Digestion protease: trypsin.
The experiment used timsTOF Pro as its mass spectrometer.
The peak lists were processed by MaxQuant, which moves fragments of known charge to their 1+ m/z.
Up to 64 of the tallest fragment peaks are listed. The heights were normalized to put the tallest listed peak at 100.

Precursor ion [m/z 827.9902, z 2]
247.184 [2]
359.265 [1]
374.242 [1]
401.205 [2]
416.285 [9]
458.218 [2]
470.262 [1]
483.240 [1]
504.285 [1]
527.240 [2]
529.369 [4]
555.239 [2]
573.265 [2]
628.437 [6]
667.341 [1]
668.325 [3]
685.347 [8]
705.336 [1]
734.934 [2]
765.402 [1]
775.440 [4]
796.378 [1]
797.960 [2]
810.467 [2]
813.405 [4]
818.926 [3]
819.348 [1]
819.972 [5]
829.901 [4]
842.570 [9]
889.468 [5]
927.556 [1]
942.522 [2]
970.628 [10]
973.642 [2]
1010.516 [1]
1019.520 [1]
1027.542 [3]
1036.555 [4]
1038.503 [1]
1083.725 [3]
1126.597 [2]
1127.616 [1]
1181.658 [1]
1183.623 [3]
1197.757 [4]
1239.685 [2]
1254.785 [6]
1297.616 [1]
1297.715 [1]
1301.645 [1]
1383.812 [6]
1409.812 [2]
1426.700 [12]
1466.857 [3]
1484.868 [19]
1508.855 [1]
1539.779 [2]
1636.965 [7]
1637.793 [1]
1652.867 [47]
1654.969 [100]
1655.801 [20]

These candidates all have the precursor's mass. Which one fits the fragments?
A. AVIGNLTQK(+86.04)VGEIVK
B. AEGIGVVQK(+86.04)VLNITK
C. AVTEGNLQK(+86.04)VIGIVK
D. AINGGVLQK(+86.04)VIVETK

Answer: C (AVTEGNLQK(+86.04)VIGIVK). A count of matched b and y ions gives 4 for A, 1 for B, 20 for C and 1 for D.

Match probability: 0.90
Peaks accounted for: y3 (359.265); b4 (401.205); y4 (416.285); b5 (458.218); y5 (529.369); b6-NH3 (555.239); y6 (628.437); b7-H2O (667.341); b7-NH3 (668.325); b7 (685.347); b8-NH3 (796.378); b8 (813.405); y7 (842.570); y8 (970.628); b9-NH3 (1010.516); b9 (1027.542); y9 (1083.725); b10 (1126.597); y10 (1197.757); b11 (1239.685); y11 (1254.785); y12 (1383.812); b13 (1409.812); y13-H2O (1466.857); y13 (1484.868); b14 (1508.855); p (1654.969)